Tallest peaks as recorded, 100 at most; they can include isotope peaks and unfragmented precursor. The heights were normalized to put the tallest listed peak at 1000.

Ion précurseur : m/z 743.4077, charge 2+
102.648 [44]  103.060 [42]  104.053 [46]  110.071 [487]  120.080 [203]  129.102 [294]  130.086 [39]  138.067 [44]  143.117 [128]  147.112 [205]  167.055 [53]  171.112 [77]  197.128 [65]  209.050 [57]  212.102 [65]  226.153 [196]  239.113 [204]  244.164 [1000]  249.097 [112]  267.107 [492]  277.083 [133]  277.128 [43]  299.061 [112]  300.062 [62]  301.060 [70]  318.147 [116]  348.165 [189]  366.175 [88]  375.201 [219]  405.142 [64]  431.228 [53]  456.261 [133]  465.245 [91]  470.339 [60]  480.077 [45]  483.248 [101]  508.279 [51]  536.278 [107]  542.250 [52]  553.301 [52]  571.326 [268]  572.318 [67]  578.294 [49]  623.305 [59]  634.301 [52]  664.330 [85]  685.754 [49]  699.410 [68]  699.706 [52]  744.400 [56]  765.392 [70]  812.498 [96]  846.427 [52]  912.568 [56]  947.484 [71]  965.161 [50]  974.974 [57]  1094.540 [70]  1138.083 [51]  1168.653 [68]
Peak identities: 147.112 is y1; 244.164 is y2; 375.201 is y3; 571.326 is y5; 699.410 is y6; 812.498 is y7; 1168.653 is y10; 171.112 is b2; 318.147 is b3; 129.102 is y1-H2O; 130.086 is y1-NH3; 226.153 is y2-H2O; 456.261 is y4-H2O; 143.117 is a2; 405.142 is internal M[+15.9949]EQ; 104.053 is imm(M)
Possible sequences:
1) GIM[+15.9949]EQVIKPVMPK	99%
PTMs: oxidation on M3 | Elemental formula: C66H116N16O18S2 | Calculated mass: 1484.8095 Da | Precursor mass error: -5.8 ppm | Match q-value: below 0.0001 | Source protein: S-adenosylmethionine synthase (metK, A0A0K2G880) | Residues: 198-210 | Order not fixed by the main ion series: G1-I2, E4-V6, P9-V10

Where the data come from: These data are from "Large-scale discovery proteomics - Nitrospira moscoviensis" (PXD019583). This one is from Nitrospira moscoviensis. Conditions of this sample: run type: fraction series; strain: M-1; genome: NZ_CP011801.1; material: cells; medium: NOB mineral salts medium with nitrite; setting: membrane bioreactor, steady state; extract: soluble protein fraction, high pH reversed-phase fractionated; fraction: high pH fraction 6. Digest: trypsin. The peptides were measured on Q Exactive.